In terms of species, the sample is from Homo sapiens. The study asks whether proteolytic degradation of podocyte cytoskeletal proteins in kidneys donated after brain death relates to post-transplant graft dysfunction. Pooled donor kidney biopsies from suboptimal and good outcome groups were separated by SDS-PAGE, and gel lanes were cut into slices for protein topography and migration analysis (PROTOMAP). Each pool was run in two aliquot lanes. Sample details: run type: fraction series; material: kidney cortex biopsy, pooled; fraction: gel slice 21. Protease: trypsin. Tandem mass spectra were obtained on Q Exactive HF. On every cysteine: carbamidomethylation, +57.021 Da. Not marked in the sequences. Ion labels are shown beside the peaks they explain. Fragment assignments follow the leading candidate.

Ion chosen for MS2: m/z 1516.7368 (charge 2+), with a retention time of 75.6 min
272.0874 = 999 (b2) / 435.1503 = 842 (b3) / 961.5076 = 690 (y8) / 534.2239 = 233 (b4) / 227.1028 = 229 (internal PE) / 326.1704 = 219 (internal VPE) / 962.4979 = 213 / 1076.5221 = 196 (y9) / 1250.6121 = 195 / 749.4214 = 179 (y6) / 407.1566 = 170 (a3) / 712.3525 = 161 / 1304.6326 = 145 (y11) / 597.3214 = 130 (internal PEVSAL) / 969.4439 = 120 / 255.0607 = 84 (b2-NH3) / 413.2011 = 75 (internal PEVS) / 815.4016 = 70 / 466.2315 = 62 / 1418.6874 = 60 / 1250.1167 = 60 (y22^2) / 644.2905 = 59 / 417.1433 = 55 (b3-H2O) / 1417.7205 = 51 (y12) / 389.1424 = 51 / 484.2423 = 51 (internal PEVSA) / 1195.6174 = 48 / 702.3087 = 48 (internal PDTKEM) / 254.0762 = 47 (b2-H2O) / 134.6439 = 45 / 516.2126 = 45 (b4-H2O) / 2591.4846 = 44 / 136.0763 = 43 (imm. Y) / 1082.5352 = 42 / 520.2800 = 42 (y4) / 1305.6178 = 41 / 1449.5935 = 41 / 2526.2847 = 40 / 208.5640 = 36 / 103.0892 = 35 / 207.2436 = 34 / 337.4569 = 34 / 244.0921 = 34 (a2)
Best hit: (ac)-DNYVPEVSALDQEIIEVDPDTKEMLK [long shot, 30%] or something else [likely, 70%]
Observed mass: 3031.459 Da